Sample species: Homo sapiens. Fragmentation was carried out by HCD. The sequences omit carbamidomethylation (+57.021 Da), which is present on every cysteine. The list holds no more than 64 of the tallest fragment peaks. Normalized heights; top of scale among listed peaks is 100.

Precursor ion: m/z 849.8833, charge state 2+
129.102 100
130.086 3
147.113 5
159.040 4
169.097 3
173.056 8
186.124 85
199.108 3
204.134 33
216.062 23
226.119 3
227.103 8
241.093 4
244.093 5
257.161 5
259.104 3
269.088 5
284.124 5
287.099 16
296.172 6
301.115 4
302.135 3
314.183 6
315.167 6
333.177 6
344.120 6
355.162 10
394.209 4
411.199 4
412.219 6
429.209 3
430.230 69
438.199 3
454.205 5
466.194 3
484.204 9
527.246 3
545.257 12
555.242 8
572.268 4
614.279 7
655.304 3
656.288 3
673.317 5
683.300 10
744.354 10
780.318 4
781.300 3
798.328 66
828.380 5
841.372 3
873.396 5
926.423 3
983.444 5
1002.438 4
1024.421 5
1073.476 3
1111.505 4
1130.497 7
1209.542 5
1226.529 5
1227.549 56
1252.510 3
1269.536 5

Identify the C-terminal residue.
Lysine, symbol K.

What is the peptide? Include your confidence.
(carb)-DGAGKPGAEEAQDPEGK, probability 99%

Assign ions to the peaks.
y1 = 147.113, y2 = 204.134, y3 = 333.177, y4 = 430.230, y5 = 545.257, y6 = 673.317, y7 = 744.354, y8 = 873.396, y9 = 1002.438, y10 = 1073.476, y11 = 1130.497, y12 = 1227.549, y12++ = 614.279, b1 = 159.040, b2 = 216.062, b3 = 287.099, b4 = 344.120, b13 = 1269.536, y1-H2O = 129.102, y1-NH3 = 130.086, y2-H2O = 186.124, y3-H2O = 315.167, y4-H2O = 412.219, y5-H2O = 527.246, y6-H2O = 655.304, y6-NH3 = 656.288, y12-H2O = 1209.542, b3-H2O = 269.088, b5-H2O = 454.205, b13-NH3 = 1252.510, a3 = 259.104, parent-NH3++ = 841.372, internal PE-CO = 199.108, internal PGA = 226.119, internal PE = 227.103, internal QD = 244.093, internal AGK = 257.161, internal PEG = 284.124, internal GAGK = 314.183, internal PGAE = 355.162, internal PGAEE = 484.204, internal PGAEEA = 555.242